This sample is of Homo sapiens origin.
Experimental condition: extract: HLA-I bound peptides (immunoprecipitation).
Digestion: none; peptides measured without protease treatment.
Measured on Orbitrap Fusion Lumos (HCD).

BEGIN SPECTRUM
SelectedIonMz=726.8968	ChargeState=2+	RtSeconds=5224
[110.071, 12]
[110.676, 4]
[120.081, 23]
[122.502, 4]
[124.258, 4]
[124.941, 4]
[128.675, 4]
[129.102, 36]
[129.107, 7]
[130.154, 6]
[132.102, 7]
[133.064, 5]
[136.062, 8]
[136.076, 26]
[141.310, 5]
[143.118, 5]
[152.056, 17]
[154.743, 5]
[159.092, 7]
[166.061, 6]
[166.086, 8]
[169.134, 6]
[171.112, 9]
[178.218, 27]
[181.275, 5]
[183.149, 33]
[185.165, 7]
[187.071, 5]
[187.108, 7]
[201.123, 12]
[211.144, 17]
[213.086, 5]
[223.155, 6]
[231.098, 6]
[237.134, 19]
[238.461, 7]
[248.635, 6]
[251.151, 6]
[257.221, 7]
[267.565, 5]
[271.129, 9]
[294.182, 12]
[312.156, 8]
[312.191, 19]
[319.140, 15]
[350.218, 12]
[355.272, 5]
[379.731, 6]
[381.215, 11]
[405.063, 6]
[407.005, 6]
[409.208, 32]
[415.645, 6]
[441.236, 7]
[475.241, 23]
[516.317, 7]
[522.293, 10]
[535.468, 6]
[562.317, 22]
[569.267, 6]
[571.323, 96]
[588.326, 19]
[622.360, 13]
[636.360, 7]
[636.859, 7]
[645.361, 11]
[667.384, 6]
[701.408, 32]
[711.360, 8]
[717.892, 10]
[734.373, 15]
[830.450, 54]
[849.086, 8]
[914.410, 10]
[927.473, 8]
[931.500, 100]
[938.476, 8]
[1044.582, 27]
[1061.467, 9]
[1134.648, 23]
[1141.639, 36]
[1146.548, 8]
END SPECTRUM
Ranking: {"[Gln->pyro-Glu]-QSLPLTEIIRHY": "99%"}
Mods: cyclisation to pyroglutamate on the N-terminus
Molecular formula: C67H105N17O19
Share of listed intensity explained: 61%
Backbone bonds with an ion: 9 of 11
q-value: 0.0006
From protein: Signal transducer and activator of transcription 2 (STAT2, P52630)
Location: 637-648
Species: Homo sapiens
Precursor neutral mass: 1451.779 Da
Order not shown by the fragments: Q1-L3
Peak assignments: 110.071: immonium H; 136.076: immonium Y; 183.149: internal-LP-CO; 201.123: internal-SL; 211.144: internal-LP; 213.086: internal-TE-H2O; 231.098: internal-TE; 294.182: internal-PLT-H2O; 312.156: b(3); 312.191: internal-PLT; 319.140: y(2); 381.215: a(4); 409.208: b(4); 441.236: internal-PLTE; 475.241: y(3); 522.293: b(5); 562.317: y(9)-H2O^2; 571.323: y(9)^2; 588.326: y(4); 636.360: b(11)^2; 636.859: b(11)^2 iso1; 701.408: y(5); 717.892: precursor-H2O^2; 734.373: b(7)-H2O; 830.450: y(6); 931.500: y(7); 1044.582: y(8); 1134.648: b(10); 1141.639: y(9)